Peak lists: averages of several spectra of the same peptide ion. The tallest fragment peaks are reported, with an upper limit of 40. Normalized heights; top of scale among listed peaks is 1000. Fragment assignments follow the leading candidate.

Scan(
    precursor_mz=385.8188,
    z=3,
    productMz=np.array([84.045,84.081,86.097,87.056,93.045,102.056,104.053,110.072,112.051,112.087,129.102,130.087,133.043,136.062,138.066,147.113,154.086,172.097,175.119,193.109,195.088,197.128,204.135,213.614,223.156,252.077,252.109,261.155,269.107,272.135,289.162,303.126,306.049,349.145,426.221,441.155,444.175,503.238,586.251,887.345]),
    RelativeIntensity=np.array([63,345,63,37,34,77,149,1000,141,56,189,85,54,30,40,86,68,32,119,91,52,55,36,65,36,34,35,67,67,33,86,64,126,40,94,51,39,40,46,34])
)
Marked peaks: 175.12 -> y1; 289.16 -> y2; 426.22 -> y3; 213.61 -> y3++; 586.25 -> y4; 887.35 -> y7; 444.18 -> y7++; 269.11 -> b2; 441.16 -> b4; 272.14 -> y2-NH3; 349.15 -> y5-H2O++; 252.11 -> internal HN; 84.05 -> imm. E-H2O; 87.06 -> imm. N; 102.06 -> imm. E; 104.05 -> imm. M; 110.07 -> imm. H; 112.09 -> imm. R-NH3; 133.04 -> imm. C(cam)
Peptide call: HMGDEC(cam)HNR (confidence 99%)
Monoisotopic mass: 1154.4346 Da
Backbone bonds with an ion: 6 of 8
Organism: Escherichia coli
Order not shown by the fragments: H1-M2, G3-D4

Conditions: Organism of origin: Escherichia coli. Method used for fragmentation: HCD.